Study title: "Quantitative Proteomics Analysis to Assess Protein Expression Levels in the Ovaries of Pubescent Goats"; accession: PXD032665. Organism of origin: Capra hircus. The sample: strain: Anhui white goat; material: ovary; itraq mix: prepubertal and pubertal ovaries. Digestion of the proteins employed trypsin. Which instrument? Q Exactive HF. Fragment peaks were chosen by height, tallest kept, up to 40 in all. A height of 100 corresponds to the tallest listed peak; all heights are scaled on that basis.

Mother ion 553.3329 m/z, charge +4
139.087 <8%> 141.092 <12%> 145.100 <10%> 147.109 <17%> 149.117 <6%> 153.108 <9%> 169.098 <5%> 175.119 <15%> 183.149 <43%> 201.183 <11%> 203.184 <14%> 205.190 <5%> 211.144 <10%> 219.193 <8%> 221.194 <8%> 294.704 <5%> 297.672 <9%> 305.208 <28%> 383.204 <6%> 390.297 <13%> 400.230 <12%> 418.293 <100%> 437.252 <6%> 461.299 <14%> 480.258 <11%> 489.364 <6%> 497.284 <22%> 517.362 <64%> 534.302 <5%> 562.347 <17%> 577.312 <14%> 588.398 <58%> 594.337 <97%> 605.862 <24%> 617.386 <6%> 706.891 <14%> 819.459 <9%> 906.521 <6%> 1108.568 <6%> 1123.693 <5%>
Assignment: [iTRAQ8plex]-IVAPISDSPK[iTRAQ8plex]PPPQR (99%)
Modifications: an iTRAQ 8-plex tag on the N-terminus and an iTRAQ 8-plex tag on K10 | Chemical formula: C86[13C]14H168N26[15N]2O27 | Error: -0.9 ppm | Residues the ladder does not order: P4-I5, S6-D7, P9-K10, P13-Q14
Labelled peaks: 418.29 (b1); 594.34 (y5); 517.36 (b2); 588.40 (b3); 183.15 (int. PI-28); 605.86 (y8^2); 497.28 (y4); 562.35 (y7^2); 175.12 (y1); 706.89 (y10^2); 577.31 (y5-17); 390.30 (a1); 400.23 (y3); 480.26 (y4-17); 211.14 (int. PI); 297.67 (y5^2); 383.20 (y3-17); 489.36 (a2); 1123.69 (y7); 169.10 (int. AP)